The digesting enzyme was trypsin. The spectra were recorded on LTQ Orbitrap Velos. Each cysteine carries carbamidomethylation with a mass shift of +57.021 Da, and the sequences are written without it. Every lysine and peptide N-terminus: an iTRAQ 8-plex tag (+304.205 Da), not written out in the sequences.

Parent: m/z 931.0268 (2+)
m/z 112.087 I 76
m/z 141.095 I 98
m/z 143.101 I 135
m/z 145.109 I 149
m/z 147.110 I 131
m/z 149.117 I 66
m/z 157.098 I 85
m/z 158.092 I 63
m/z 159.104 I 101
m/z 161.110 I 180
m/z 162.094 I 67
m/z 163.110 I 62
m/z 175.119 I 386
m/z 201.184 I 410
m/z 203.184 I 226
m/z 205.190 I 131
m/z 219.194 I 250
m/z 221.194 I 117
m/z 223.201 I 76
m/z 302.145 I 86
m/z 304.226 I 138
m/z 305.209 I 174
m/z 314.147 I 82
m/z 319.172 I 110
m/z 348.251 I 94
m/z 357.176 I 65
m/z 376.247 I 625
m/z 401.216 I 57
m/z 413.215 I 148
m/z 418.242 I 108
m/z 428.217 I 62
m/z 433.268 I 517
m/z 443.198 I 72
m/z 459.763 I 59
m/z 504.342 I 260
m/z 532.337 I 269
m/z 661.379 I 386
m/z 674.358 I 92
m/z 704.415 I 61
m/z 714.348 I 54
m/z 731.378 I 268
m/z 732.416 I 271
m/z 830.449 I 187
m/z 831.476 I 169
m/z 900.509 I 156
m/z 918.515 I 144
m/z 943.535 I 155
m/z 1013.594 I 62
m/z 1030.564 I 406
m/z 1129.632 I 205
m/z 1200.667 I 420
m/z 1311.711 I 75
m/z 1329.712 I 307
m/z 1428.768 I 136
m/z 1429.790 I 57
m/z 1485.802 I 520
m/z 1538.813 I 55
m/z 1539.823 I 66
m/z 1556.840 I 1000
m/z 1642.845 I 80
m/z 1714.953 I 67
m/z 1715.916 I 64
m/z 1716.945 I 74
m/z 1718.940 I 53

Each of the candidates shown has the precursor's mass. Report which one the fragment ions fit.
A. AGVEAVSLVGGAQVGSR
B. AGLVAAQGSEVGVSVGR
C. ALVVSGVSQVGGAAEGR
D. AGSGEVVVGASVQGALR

Option: A; peptide: AGVEAVSLVGGAQVGSR. Ion matches (b and y): 20 for A, 6 for B, 3 for C and 5 for D.

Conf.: secure
Peaks accounted for: 112.087: imm R-NH3, 157.098: internal-GV, 158.092: y1-NH3, 175.119: y1, 302.145: y3-NH3, 314.147: internal-GGAQ, 319.172: y3, 348.251: a1, 357.176: internal-GVEA, 376.247: b1, 401.216: y4-NH3, 418.242: y4, 433.268: b2, 504.342: a3, 532.337: b3, 661.379: b4, 674.358: y7, 714.348: y8-NH3, 731.378: y8, 732.416: b5, 830.449: y9, 831.476: b6, 900.509: b7-H2O, 918.515: b7, 943.535: y10, 1013.594: b8-H2O, 1030.564: y11, 1129.632: y12, 1200.667: y13, 1311.711: y14-H2O, 1329.712: y14, 1428.768: y15, 1485.802: y16